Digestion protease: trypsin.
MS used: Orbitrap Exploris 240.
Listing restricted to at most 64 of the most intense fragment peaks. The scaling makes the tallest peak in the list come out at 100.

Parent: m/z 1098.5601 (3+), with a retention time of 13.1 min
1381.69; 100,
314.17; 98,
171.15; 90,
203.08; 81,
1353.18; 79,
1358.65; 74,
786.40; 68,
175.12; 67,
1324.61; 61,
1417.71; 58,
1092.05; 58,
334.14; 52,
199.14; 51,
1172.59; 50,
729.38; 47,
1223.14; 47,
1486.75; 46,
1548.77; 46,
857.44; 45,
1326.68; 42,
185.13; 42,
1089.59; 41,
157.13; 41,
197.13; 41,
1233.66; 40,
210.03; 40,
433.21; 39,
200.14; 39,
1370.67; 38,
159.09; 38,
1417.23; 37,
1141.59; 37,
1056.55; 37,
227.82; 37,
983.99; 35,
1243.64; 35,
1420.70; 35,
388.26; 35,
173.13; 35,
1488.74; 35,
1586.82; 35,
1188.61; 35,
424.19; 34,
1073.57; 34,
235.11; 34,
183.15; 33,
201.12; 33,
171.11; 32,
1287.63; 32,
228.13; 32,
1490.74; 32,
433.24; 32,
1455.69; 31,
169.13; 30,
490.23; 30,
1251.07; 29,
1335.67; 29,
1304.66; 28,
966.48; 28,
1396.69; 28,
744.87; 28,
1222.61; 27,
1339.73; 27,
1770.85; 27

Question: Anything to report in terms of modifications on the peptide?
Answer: No modifications to list.

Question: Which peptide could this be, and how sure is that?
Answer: VVDFAGPYYVAGQDLLVKADSDIAGPEDLAGK
Estimated confidence: very strong

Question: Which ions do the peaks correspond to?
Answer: 1381.69 -> y27++, 314.17 -> b3, 171.15 -> a2, 1353.18 -> y26++, 1358.65 -> y14, 786.40 -> y8, 1092.05 -> y22++, 334.14 -> internal DFA, 199.14 -> b2, 1172.59 -> y12, 729.38 -> y7, 1223.14 -> y24++, 1486.75 -> y15, 857.44 -> y9, 433.21 -> internal VDFA, 1417.23 -> y28++, 1141.59 -> y23++, 1056.55 -> y21++, 388.26 -> y4, 424.19 -> internal PYY, 1287.63 -> y13, 228.13 -> internal VAG, 1490.74 -> y29++, 1304.66 -> y25++

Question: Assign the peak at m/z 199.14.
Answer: For m/z 199.14, the assignment is b2: the first 2 residues (VV), charge 1+.

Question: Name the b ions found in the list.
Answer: b2 and b3.

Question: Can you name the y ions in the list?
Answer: y4, y7, y8, y9, y12, y13, y14, y15, y21, y22, y23, y24, y25, y26, y27, y28 and y29.

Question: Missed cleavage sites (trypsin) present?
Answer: Missed cleavage count: 1; located after K18.